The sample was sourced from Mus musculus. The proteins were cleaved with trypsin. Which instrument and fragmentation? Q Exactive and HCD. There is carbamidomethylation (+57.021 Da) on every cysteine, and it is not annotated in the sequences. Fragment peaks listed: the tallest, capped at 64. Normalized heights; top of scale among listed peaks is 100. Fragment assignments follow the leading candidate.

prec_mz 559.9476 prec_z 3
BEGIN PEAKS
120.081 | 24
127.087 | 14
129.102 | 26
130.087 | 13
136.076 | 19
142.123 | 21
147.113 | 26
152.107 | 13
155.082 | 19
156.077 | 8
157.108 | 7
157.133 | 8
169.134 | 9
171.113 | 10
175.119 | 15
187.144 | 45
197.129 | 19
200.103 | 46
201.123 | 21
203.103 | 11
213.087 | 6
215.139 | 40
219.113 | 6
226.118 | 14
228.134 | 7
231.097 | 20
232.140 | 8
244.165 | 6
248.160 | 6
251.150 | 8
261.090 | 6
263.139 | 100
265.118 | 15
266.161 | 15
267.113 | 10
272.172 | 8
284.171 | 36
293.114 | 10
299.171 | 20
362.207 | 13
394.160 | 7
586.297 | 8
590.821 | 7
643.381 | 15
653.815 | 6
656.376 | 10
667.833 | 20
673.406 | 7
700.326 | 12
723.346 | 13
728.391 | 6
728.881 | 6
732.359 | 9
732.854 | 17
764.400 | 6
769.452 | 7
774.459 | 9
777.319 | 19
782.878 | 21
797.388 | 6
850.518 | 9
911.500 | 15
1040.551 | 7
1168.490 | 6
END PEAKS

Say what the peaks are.
147.113 y1 +K
284.171 y2 +H
673.406 y5 +YLI
774.459 y6 +T
911.500 y7 +H
1040.551 y8 +E
586.297 y9^2 +M
667.833 y10^2 +Y
732.359 y11^2 +E
782.878 y12^2 +T
215.139 b2 +LT
1168.490 b9
129.102 y1-H2O
130.087 y1-NH3
266.161 y2-H2O
656.376 y5-NH3
723.346 y11-H2O^2
197.129 b2-H2O
187.144 a2
394.160 internal-TEY
136.076 imm. Y

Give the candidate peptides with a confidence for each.
LTEYMEHTYLIHK
Chance of being right: 0.99

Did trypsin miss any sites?
Missed sites: 0.

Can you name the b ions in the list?
b2 and b9.